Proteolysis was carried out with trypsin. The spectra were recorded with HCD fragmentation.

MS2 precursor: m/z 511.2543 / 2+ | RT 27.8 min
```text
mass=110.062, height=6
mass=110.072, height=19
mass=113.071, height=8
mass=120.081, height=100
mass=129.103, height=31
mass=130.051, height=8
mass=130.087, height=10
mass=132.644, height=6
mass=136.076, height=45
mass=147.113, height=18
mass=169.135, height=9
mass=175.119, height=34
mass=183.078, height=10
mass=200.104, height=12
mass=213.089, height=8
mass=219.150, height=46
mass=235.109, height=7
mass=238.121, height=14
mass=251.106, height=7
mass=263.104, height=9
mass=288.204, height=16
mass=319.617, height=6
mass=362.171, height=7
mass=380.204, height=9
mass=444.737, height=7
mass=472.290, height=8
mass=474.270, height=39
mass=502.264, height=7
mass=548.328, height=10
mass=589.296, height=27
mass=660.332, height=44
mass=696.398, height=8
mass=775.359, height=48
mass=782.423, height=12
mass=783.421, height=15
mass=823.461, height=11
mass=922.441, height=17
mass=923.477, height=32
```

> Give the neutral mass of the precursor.
1020.494 Da, calculated as (m/z − 1.00728) × 2.

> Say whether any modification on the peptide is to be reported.
Yes, the peptide has deamidation on N5.

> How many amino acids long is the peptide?
Number of residues: 9.

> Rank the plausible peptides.
VFDAN[+0.9840]GELR (99%)

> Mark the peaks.
imm F 120.08
y1 175.12
a2 219.15
int(FD-CO) 235.11
int(FD) 263.10
y2 288.20
b3 362.17
y4 474.27
y5 589.30
y6 660.33
y7 775.36

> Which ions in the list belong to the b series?
b3.

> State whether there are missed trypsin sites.
Zero missed sites.

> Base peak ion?
The ion observed at m/z 120.081 is imm F. It represents the immonium ion of phenylalanine.

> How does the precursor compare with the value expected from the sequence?
The theoretical m/z is 511.2511, which gives an error of +6.3 ppm.